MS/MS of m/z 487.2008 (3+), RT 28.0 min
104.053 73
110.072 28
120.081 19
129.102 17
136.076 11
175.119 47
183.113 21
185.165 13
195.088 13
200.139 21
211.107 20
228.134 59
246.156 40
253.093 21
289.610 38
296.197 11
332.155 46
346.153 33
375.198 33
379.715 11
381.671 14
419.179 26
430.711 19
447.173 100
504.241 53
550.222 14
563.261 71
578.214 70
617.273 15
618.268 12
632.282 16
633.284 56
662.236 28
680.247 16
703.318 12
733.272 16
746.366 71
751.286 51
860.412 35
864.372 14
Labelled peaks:
175.119	y1+ +R
246.156	y2+ +A
375.198	y3+ +E
253.093	b2+ +DH
447.173	b4+ +GH
618.268	y6-CH4SO+
419.179	a4+
104.053	imm(M)
110.072	imm(H)
Putative IDs:
1) DHGHM[+15.9949]LACGM[+15.9949]EAR, probability 90%
Source protein: Pyruvate dehydrogenase E1 component subunit alpha (pdhA, A1B8W4)
Residues: 78-90
Taxon: Paracoccus denitrificans
Measured neutral mass: 1458.581 Da

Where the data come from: Source organism: Paracoccus denitrificans SD1. Sample conditions: material: cells. Digestion enzyme: trypsin. Instrument = Orbitrap Exploris 480; fragmentation = HCD.